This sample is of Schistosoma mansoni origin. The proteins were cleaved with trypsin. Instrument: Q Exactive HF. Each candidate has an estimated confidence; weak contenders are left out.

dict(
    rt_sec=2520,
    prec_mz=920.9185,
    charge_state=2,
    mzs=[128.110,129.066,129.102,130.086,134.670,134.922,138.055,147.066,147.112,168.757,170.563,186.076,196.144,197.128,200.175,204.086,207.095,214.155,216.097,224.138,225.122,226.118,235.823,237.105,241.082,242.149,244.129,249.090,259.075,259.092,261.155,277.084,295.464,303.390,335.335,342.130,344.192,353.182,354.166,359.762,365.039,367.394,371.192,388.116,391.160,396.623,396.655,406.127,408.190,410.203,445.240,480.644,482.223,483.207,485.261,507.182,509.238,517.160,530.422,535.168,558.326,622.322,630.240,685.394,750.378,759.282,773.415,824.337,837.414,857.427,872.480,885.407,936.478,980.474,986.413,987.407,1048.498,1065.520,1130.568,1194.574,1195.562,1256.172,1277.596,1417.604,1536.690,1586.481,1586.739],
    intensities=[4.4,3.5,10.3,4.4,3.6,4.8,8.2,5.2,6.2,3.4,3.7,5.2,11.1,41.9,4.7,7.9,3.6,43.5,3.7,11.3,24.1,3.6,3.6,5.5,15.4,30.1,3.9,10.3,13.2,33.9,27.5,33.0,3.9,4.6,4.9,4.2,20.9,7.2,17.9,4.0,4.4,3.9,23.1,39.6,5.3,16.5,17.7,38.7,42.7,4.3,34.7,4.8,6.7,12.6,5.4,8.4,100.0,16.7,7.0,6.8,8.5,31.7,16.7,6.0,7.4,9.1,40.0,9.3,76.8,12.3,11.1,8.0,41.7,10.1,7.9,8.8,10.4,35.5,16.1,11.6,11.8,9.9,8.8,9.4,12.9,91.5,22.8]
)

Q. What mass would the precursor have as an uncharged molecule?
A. 1839.822 Da, which is the difference m/z − 1.00728 multiplied by 2.

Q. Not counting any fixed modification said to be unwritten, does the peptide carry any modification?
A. Yes, the peptide has oxidation on M5 and oxidation on M13.

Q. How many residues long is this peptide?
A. 15 residues.

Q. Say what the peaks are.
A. y1 +K = 147.11, y2 +N = 261.16, y3 +M[Oxidation] = 408.19, y4 +T = 509.24, y5 +I = 622.32, y6 +Q = 750.38, y7 +S = 837.41, y8 +V = 936.48, y9 +E = 1065.52, y10 +E = 1194.57, b2 +QL = 242.15, b3 +E = 371.19, y1-H2O = 129.10, y1-NH3 = 130.09, y2-NH3 = 244.13, y3-CH4SO = 344.19, y3-NH3 = 391.16, y4-CH4SO = 445.24, y5-CH4SO = 558.33, y7-CH4SO = 773.42, y7-H2O++ = 410.20, y8-CH4SO = 872.48, y9-NH3 = 1048.50, y10-CH4SO = 1130.57, y11-CH4SO = 1277.60, b2-H2O = 224.14, b2-NH3 = 225.12, b3-H2O = 353.18, b3-NH3 = 354.17, b4-H2O = 482.22, b4-NH3 = 483.21, b5-NH3 = 630.24, b6-NH3 = 759.28, b8-H2O = 986.41, a2 = 214.16, internal SQ = 216.10, internal EE-H2O = 241.08, internal TM[Oxidation] = 249.09, internal EM[Oxidation]-H2O = 259.08, internal EE = 259.09, internal EM[Oxidation] = 277.08, internal EEM[Oxidation]-H2O = 388.12, internal EEM[Oxidation] = 406.13, internal EEM[Oxidation]E = 535.17

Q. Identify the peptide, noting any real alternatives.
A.
- QLEEM[Oxidation]EEVSQITM[Oxidation]NK (99%)

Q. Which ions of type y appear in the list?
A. y1, y2, y3, y4, y5, y6, y7, y8, y9 and y10.